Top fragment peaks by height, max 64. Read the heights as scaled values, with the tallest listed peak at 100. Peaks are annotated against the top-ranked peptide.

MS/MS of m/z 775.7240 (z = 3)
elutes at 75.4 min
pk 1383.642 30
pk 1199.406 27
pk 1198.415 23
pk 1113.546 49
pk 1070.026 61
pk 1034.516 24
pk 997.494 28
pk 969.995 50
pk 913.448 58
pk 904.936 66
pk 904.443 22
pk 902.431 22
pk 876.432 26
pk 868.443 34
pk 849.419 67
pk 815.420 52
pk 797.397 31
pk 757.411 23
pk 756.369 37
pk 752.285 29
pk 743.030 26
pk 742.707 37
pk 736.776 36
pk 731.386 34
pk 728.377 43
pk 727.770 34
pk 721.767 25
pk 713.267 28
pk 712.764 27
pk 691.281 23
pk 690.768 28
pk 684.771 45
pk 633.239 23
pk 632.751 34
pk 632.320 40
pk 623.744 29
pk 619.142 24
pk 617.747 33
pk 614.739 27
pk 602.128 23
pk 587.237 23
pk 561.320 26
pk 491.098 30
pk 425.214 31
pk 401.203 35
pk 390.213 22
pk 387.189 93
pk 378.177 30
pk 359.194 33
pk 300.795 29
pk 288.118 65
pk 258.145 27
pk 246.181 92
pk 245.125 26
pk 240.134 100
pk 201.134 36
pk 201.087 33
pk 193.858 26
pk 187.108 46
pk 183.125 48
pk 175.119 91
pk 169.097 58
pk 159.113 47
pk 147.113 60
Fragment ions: 147.11 y1, 159.11 a2, 169.10 b2-H2O, 187.11 b2, 201.09 int. AE, 240.13 b3-H2O, 246.18 y2, 258.15 b3, 288.12 int. SAE, 359.19 a4, 387.19 b4, 401.20 int. SAEI, 632.32 y5, 731.39 y6, 756.37 y12²⁺, 797.40 b8-NH3, 849.42 y14²⁺, 868.44 y7, 904.44 y15-H2O²⁺, 904.94 y15-NH3²⁺, 913.45 y15²⁺, 970.00 y16²⁺, 997.49 y8, 1034.52 y17²⁺, 1070.03 y18²⁺, 1113.55 y19²⁺, 1383.64 y11
Proposed sequence: VSAEIQSVKEEQEHVEQEVK (0.99)
Monoisotopic mass: 2324.1496 Da
Error: +0.3 ppm
Explained intensity: 53%
Bond coverage: 14 of 19
Neutral mass: 2324.150 Da

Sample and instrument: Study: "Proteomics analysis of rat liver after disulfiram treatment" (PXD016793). This sample is of Rattus norvegicus origin. Experimental condition: strain: Sprague-Dawley; material: liver; treatment: none (standard diet alone); dose: 0 mg/kg body weight; medium: standard diet; time: 12 weeks. Cleaved with trypsin. MS instrument: Q Exactive | fragmentation: HCD.